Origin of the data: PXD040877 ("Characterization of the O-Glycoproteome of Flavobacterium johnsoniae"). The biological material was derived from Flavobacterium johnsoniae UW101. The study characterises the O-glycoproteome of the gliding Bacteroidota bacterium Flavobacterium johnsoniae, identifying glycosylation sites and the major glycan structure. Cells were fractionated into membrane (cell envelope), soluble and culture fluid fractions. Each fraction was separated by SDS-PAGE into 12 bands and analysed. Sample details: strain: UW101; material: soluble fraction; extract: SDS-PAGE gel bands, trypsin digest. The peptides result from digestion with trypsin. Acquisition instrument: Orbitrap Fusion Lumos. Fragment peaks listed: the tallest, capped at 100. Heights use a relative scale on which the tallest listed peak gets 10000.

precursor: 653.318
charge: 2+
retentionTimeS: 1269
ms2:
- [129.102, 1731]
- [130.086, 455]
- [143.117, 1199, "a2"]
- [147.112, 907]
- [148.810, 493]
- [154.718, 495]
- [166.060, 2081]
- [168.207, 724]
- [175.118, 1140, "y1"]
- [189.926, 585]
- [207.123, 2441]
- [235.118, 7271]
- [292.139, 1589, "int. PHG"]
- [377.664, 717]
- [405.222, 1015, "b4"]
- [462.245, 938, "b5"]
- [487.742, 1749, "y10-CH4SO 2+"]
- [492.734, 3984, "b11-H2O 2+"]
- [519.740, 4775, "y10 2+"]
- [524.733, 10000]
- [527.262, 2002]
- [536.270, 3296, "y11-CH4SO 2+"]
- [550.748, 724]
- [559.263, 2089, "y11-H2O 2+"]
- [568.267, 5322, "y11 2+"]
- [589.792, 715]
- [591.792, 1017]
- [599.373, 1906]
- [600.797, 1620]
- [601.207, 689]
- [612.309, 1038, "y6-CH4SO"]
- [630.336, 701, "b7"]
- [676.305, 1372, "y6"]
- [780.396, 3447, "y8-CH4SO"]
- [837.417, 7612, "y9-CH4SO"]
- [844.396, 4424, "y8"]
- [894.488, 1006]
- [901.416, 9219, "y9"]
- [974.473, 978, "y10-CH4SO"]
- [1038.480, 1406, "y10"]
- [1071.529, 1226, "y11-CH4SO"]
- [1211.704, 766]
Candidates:
* GIPHGPAPGAM(+15.99)ER: near certain, 99%
Monoisotopic mass: 1304.6296 Da
Bond coverage: 6 of 12
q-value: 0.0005
Taxon: Flavobacterium johnsoniae
Stretches of unproven order: G1-I2, P6-A7, P8-E12